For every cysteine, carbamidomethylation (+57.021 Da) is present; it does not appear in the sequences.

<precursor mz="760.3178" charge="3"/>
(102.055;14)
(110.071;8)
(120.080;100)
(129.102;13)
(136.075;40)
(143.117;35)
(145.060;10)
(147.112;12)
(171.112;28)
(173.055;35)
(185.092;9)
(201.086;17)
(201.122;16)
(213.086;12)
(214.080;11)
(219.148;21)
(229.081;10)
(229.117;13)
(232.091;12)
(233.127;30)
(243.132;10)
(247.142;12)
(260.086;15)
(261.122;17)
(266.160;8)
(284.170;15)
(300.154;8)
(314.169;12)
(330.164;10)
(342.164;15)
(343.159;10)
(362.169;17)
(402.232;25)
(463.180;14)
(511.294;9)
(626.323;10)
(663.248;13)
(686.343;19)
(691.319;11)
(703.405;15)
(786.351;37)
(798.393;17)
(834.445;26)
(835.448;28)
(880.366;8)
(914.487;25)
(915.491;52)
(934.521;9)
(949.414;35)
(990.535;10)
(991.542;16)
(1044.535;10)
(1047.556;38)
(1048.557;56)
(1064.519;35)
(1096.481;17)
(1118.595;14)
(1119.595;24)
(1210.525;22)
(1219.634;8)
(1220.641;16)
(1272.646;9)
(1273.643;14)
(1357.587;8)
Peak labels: 147.112 = y1; 284.170 = y2; 511.294 = y4; 626.323 = y5; 786.351 = y6; 949.414 = y7; 1096.481 = y8; 1210.525 = y9; 1357.587 = y10; 880.366 = y14^2; 173.055 = b2; 260.086 = b3; 129.102 = y1-H2O; 266.160 = y2-H2O; 145.060 = a2; 232.091 = a3; 343.159 = internal-DNL; 463.180 = internal-PYSD; 102.055 = imm(E); 110.071 = imm(H); 120.080 = imm(F); 136.075 = imm(Y)
Candidate: DGSPYSDEAFNFYCDNLHK (firm, 99%)
Mods: only the fixed ones | Elemental formula: C100H135N25O35S | Calculated mass: 2277.9273 Da | Backbone bonds with an ion: 12 of 18 | Observed mass: 2277.932 Da | Peptide ends: one end was not made by the enzyme

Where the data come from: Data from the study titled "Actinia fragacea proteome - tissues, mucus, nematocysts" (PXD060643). Sample origin: Actinia fragacea. Conditions of this sample: extract: SDT buffer protein extract, trypsin digest. Protein digestion was performed with trypsin. These are HCD spectra acquired on Q Exactive HF.